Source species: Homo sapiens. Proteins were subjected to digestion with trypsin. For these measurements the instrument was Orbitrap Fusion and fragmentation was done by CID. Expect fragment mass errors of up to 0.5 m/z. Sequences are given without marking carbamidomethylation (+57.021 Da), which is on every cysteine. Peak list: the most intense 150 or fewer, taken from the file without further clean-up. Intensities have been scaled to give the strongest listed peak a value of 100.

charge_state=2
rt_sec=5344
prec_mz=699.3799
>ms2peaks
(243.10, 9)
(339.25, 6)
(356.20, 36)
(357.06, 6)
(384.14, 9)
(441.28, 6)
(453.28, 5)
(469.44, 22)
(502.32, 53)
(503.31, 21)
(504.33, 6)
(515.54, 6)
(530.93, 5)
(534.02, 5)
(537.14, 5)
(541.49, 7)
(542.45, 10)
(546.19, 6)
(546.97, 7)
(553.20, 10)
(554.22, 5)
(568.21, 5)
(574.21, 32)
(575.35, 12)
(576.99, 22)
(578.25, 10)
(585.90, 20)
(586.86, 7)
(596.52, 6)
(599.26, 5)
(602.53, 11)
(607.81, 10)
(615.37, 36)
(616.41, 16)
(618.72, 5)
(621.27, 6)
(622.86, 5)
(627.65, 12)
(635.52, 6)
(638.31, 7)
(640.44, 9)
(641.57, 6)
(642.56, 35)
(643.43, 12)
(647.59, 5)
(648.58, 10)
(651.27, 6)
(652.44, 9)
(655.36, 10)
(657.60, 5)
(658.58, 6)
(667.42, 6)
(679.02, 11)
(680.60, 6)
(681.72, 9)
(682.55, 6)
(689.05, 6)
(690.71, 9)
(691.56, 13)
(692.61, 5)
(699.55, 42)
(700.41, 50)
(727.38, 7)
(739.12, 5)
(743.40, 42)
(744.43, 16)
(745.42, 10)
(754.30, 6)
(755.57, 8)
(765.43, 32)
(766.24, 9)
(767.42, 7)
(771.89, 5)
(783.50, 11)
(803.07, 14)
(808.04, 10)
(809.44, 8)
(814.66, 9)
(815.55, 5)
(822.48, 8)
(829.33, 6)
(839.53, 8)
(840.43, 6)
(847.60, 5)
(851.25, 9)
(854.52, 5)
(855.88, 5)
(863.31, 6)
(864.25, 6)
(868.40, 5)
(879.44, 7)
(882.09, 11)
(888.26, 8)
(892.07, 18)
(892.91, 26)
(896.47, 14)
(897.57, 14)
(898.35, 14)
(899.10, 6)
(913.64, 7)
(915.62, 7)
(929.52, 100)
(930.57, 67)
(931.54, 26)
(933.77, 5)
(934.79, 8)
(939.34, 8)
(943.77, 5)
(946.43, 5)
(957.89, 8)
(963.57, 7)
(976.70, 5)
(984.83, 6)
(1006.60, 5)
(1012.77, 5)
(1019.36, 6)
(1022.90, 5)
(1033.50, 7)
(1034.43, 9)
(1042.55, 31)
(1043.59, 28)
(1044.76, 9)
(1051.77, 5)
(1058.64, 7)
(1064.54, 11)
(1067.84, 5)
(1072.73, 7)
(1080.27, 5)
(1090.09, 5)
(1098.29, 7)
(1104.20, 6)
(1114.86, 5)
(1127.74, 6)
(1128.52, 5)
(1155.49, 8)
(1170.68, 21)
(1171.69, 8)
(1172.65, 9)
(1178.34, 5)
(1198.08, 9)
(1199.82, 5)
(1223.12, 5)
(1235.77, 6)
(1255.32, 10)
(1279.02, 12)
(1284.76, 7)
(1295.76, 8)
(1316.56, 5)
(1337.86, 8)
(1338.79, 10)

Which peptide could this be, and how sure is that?
INQLWQLPTER - firm, 99%

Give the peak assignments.
339.25 b3-NH3, 356.20 b3, 357.06 b3 isotope, 441.28 a4, 469.44 b4, 502.32 y4, 503.31 y4 isotope, 585.90 y9(2+), 615.37 y5, 616.41 y5 isotope, 638.31 b5-NH3, 655.36 b5, 743.40 y6, 744.43 y6 isotope, 765.43 b6-H2O, 766.24 b6-H2O isotope, 783.50 b6, 879.44 b7-NH3, 896.47 b7, 929.52 y7, 930.57 y7 isotope, 1042.55 y8, 1170.68 y9, 1171.69 y9 isotope, 1284.76 y10